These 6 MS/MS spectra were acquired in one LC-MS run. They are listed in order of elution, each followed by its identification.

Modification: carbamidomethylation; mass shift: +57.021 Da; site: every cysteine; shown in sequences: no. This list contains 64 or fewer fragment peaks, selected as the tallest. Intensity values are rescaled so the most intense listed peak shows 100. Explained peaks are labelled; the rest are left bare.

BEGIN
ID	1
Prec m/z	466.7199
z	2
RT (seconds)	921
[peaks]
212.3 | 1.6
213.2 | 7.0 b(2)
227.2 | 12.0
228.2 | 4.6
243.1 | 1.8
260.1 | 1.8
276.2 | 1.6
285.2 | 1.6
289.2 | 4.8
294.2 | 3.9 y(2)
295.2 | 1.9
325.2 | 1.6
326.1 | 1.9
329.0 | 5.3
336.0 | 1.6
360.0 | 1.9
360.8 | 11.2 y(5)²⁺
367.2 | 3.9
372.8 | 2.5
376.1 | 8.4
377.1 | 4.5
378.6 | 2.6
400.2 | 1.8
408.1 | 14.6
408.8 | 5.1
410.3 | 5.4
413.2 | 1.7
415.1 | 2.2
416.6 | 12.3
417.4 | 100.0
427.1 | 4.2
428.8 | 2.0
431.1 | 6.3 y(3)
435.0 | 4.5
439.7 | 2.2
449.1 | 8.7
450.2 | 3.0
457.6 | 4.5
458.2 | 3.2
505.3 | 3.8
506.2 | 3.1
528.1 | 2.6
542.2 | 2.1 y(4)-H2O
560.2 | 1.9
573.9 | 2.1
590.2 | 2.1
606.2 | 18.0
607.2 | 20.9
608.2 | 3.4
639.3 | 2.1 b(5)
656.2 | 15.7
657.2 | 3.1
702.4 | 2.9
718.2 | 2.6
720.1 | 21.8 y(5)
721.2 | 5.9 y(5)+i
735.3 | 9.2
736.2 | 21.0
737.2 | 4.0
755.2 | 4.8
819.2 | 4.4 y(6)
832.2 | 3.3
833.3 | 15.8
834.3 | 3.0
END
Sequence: LVCEHM[Oxidation]K (confidence 0.90)
Modifications: oxidation on M6
Cleavages seen: 4 of 6
Stretches of unproven order: C3-E4, M6-K7

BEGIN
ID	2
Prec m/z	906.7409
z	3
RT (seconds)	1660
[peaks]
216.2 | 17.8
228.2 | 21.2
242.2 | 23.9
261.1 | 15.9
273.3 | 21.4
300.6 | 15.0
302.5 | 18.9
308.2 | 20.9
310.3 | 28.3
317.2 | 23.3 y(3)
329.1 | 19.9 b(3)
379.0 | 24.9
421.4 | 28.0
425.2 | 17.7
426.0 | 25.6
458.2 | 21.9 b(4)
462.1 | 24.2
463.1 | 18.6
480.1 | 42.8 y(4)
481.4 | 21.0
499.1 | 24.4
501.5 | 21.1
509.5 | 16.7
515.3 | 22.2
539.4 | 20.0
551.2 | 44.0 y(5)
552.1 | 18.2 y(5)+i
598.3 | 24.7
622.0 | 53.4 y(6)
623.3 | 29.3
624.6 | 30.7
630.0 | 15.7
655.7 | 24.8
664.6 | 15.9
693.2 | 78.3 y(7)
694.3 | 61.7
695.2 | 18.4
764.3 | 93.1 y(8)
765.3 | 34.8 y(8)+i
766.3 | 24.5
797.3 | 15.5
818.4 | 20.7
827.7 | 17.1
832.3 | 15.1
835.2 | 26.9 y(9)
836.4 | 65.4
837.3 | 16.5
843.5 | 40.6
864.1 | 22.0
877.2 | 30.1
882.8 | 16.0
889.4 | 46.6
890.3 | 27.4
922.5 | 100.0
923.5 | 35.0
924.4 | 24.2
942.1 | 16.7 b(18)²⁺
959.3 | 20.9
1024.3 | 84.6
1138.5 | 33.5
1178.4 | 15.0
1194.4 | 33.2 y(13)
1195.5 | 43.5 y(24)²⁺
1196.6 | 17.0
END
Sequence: AKEEGNDTIM[Oxidation]CASTGNTSAAAAAYAAR (confidence 0.90)
Modifications: oxidation on M10
Cleavages seen: 10 of 26
Stretches of unproven order: A1-E3, G5-T14, G15-S18, A25-R27

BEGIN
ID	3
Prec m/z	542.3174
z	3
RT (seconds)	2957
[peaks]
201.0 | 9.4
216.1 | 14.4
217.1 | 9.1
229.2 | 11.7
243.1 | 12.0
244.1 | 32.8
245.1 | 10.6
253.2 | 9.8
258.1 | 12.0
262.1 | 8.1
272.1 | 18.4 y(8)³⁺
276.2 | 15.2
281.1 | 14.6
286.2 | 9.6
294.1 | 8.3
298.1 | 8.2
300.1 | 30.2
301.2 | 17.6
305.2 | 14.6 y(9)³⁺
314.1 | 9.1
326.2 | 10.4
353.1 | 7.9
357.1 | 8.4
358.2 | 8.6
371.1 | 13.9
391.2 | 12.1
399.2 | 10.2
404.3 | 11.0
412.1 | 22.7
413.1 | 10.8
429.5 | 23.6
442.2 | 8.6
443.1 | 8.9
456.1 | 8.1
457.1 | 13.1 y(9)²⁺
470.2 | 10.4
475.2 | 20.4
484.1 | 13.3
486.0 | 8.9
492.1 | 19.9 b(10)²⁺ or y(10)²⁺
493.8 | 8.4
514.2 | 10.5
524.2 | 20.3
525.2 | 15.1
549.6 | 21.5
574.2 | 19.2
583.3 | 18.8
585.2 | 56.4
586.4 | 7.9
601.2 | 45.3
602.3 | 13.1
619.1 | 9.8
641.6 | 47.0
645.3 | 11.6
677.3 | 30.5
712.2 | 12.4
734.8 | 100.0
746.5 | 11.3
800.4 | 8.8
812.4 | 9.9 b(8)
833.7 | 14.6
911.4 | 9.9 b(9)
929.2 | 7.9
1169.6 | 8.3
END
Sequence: VIGQDEAVVAVAKAVR (confidence 0.90)
Modifications: none
Cleavages seen: 3 of 15
Stretches of unproven order: V1-A7, A10-R16

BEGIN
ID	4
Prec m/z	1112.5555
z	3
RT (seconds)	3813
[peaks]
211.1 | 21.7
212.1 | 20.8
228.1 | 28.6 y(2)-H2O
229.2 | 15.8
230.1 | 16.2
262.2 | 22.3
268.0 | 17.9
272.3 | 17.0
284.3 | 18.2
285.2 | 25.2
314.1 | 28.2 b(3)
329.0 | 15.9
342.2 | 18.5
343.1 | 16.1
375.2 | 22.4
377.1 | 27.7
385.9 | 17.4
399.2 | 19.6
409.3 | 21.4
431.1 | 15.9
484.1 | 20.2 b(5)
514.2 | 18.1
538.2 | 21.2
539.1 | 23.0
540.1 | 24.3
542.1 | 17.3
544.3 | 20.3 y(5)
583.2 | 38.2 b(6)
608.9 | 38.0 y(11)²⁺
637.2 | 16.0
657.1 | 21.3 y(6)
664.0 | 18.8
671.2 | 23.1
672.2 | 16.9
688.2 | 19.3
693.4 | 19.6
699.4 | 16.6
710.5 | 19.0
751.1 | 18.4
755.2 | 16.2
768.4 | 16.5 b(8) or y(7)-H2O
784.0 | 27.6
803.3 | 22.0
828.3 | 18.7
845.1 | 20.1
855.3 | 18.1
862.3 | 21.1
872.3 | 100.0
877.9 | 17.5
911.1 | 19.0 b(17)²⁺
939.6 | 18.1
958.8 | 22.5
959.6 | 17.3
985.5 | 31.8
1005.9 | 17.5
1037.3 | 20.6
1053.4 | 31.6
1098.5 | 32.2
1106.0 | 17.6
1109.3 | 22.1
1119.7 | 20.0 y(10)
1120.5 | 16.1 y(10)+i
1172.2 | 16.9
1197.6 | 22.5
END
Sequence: TDPIGVGKDGQNVYFNDIWPSMDEINALVK (confidence 0.90)
Modifications: none
Cleavages seen: 8 of 29
Stretches of unproven order: T1-P3, I4-G5, G7-D17, I18-W19, S21-E24, N26-K30

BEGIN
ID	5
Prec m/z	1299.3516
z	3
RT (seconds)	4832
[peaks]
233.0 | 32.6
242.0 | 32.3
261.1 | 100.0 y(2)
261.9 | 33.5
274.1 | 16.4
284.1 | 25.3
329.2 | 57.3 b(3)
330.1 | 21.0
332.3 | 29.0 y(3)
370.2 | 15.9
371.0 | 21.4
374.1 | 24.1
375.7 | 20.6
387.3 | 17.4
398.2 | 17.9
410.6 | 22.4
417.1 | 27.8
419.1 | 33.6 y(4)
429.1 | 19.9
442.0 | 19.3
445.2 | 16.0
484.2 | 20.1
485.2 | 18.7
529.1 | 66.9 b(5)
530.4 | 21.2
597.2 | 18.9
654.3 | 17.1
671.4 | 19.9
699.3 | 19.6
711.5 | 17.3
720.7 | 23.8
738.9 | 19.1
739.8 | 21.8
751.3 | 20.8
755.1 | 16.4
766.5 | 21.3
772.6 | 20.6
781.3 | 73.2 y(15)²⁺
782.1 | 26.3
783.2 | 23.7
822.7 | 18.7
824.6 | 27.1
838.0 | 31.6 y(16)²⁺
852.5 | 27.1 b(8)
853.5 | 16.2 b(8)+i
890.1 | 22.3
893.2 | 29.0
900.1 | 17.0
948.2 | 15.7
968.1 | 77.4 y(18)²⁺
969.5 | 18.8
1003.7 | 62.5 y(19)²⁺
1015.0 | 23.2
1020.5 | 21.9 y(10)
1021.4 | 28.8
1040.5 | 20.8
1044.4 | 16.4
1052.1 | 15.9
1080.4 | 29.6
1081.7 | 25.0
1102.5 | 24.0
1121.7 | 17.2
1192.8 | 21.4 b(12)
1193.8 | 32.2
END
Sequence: AAWLSPILGGIIGGGLMLGIAPYLPSDQNQATETASANK (confidence 0.90)
Modifications: none
Cleavages seen: 12 of 38
Stretches of unproven order: A1-W3, L4-S5, P6-L8, G9-I12, G13-I20, P22-Y23, P25-N29, Q30-A35, N38-K39

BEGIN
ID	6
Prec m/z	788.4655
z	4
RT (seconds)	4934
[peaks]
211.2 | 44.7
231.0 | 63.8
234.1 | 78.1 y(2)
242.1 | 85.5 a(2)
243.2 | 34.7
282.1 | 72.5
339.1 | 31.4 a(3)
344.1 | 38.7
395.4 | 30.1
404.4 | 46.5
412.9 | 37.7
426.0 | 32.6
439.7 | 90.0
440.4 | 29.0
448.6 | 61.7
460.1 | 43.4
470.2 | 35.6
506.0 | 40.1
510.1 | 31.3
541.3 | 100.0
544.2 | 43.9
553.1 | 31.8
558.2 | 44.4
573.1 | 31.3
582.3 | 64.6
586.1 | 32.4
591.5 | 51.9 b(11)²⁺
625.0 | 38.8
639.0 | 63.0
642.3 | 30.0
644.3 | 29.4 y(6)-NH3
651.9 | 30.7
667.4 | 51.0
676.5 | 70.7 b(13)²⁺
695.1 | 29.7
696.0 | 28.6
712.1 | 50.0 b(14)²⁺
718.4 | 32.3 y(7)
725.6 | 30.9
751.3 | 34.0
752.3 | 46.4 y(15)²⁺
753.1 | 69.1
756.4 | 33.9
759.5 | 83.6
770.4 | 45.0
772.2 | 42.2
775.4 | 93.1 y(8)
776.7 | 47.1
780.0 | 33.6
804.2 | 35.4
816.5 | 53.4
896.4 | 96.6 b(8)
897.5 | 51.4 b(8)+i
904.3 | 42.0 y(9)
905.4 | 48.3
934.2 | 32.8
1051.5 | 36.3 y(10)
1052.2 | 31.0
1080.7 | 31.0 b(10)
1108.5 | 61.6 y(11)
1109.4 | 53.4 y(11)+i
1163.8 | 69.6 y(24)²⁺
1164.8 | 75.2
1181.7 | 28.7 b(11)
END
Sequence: LRPILMTAIATIGALIPLALGFEGGSQVISK (confidence 0.90)
Modifications: none
Cleavages seen: 13 of 30
Stretches of unproven order: L1-T7, I9-A10, I12-G13, P17-L20, G25-I29, S30-K31

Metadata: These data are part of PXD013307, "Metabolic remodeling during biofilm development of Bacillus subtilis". The origin of the sample is Bacillus subtilis subsp. subtilis NCIB 3610 = ATCC 6051 = DSM 10. The sample: strain: NCIB 3610; material: pellicle biofilm cells; time: 28 h. Protease: trypsin. Fragmentation used: HCD. Expect fragment mass errors of up to 0.5 m/z.